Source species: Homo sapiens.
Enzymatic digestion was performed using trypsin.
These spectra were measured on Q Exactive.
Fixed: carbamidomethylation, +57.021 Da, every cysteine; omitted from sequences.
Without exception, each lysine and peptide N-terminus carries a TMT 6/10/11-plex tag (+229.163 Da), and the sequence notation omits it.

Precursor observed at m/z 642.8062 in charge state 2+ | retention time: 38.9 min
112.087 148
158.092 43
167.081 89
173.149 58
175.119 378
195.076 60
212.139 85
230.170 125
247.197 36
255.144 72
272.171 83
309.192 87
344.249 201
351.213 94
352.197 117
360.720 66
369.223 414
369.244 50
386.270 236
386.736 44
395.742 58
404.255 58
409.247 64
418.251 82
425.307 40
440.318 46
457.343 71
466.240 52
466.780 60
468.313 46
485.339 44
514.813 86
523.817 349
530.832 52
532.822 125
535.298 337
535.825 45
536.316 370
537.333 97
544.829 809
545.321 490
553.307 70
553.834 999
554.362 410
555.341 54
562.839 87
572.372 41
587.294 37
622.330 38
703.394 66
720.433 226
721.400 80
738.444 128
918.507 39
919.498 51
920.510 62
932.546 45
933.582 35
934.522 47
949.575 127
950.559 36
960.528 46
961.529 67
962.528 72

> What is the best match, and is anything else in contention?
* RVS[Phospho]PS[Phospho]PPR (confidence 0.99)

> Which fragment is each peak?
369.223 = y3+ | 554.362 = b3-H3PO4+ | 175.119 = y1+ | 535.298 = y5-H3PO4+ | 386.270 = b1+ | 112.087 = R-NH3 immonium | 230.170 = intact tag | 352.197 = y3-NH3+ | 351.213 = y3-H2O+ | 272.171 = y2+ | 255.144 = y2-NH3+ | 457.343 = a2+ | 468.313 = b2-NH3+ | 485.339 = b2+ | 158.092 = y1-NH3+

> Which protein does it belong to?
Zinc finger protein 318 (ZNF318, Q5VUA4), residues 77 to 84.